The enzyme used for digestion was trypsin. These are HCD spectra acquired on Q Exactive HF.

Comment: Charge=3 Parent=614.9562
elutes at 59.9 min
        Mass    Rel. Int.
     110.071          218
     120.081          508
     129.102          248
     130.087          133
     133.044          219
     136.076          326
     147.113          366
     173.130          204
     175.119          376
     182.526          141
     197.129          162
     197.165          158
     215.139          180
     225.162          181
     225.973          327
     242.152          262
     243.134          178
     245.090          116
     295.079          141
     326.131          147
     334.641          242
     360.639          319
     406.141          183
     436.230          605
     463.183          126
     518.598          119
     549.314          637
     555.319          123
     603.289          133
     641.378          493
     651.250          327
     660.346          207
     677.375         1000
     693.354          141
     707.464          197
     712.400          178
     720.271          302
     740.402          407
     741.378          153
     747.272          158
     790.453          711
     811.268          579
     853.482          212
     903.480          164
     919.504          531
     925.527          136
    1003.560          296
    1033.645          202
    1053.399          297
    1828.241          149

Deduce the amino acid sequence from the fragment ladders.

The 3+ precursor ion, m/z 614.9562, has neutral mass 1841.847 Da.

y ladder, starting at 19.018 for water plus a proton, read from the C-terminus:
y1 175.119: +156.101 = R
y3 436.230: +261.111 = a gap (could be F + N, in either order)
y4 549.314: +113.084 = L/I
y5 677.375: +128.061 = Q
y6 790.453: +113.078 = L/I
y7 919.504: +129.051 = E
Remainder from the last y ion to MH+: 923.35 = a stretch that the mass alone does not identify

b-ion ladder, read starting at the N-terminus, from a single proton (1.007):
b2 295.079: +294.072 = maybe M(+15.99) + M(+15.99)
b? 651.250: +356.171 = a stretch that the mass alone does not identify
b? 811.268: +160.018 = C(+57.02)
b? 1053.399: +242.131 = a gap (could be E + L/I, or K + N, in either order)

From b 811.268, y 919.504 and the neutral mass: 113.09 = L/I

The steps fix [gap 294.072][gap 356.171]C(cam)LELQL[gap 261.111]R, where a mass stands for residues that they leave open. Any L could be I.

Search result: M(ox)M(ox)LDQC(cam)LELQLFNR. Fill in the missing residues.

Gap 294.072 -> M(ox)M(ox) (294.071)
Gap 356.171 -> LDQ (356.170)
Gap 261.111 -> FN (261.111)
Calculated mass 1841.847 Da; observed 1841.847 Da.

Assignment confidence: confident, 99%
Peak annotations:
120.081	imm F
133.044	imm C(cam)
175.119	y1
215.139	internal-LE-CO
242.152	internal-LQ
243.134	internal-LE
295.079	b2
436.230	y3
549.314	y4
651.250	b5
660.346	y5-NH3
677.375	y5
790.453	y6
811.268	b6
919.504	y7
1053.399	b8